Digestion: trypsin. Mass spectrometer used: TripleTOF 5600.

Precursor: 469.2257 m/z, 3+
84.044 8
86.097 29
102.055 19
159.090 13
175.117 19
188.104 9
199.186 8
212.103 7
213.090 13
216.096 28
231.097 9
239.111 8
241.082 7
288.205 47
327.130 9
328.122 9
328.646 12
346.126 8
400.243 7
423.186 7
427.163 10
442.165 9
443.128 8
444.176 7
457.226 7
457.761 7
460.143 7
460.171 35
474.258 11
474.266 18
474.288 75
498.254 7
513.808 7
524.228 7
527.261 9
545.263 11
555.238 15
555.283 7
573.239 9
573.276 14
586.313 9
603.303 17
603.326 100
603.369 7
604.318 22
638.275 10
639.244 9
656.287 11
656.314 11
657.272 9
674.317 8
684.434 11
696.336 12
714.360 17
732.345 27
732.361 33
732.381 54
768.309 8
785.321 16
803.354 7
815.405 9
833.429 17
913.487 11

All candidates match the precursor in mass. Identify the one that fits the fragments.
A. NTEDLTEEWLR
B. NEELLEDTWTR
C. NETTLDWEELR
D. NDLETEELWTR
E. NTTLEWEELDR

Best fit: A
b and y ion matches: 9 for A, 1 for B, 3 for C, 2 for D and 3 for E.

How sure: 0.99
Peak annotations: y4 (603.326), y3 (474.288), y2 (288.205), b4 (460.171), y5 (732.361), imm(L/I) (86.097), b2 (216.096), imm(E) (102.055), y1 (175.117), y5-H2O (714.360), y6 (833.429), b7-H2O (785.321), b5-H2O (555.238), imm(W) (159.090), internal-TE-H2O (213.090), b6-H2O (656.287), a2 (188.104), b3-NH3 (328.122), y4-NH3 (586.313), y6-H2O (815.405), b3-H2O (327.130), b6-NH3 (657.272), b4-H2O (442.165), internal-TE (231.097), imm(E-H2O) (84.044), internal-TED (346.126), b6 (674.317), b7 (803.354)